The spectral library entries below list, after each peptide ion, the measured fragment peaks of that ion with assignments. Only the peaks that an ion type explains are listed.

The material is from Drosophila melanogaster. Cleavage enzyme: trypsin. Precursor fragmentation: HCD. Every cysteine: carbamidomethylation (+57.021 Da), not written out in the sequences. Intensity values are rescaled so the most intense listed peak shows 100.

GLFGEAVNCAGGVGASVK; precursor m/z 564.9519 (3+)
120.081,69.2 <immonium F>
129.103,22.9 <y1-H2O>
133.044,16.6 <immonium C(cam)>
143.118,65.1 <a2>
147.113,16.4 <y1>
171.114,40.6 <b2>
240.099,9.0 <GEA-H2O internal>
258.109,18.1 <GEA internal>
333.216,10.6 <y3>
387.226,11.7 <y4-NH3>
405.178,10.6 <FGEA internal>
461.274,34.0 <y5>
575.285,10.3 <b6>
617.366,18.5 <y7>
674.387,100.0 <y8>
745.423,37.8 <y9>
905.455,11.0 <y10>
1019.498,15.6 <y11>
Conf.: 99%

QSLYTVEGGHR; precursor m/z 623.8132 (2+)
101.072,24.7 <a1>
110.072,6.3 <immonium H>
136.076,100.0 <immonium Y>
173.129,19.4 <SL-CO internal>
175.120,27.0 <y1>
188.104,8.3 <a2>
198.088,20.8 <b2-H2O>
201.124,19.1 <SL internal>
216.099,18.6 <b2>
244.094,5.5 <EGG internal>
311.173,22.3 <b3-H2O>
312.157,5.2 <b3-NH3>
329.183,20.2 <b3>
426.223,32.3 <y4>
474.236,7.1 <b4-H2O>
555.265,42.0 <y5>
614.809,17.6 <parent-H2O++>
654.333,43.0 <y6>
755.383,77.9 <y7>
918.447,58.8 <y8>
1031.530,27.6 <y9>
1118.564,8.6 <y10>
Conf.: 99%

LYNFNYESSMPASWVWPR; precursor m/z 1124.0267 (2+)
120.082,64.9 <immonium F>
136.076,37.2 <immonium Y>
159.092,10.7 <immonium W>
175.119,27.9 <y1>
249.160,21.4 <a2>
272.173,62.0 <y2>
277.155,15.3 <b2>
391.200,22.7 <b3>
458.253,28.3 <y3>
998.525,100.0 <y8>
1129.555,12.4 <y9>
1216.593,19.9 <y10>
1303.627,33.8 <y11>
1432.669,31.9 <y12>
1856.851,13.7 <y15>
Conf.: 99%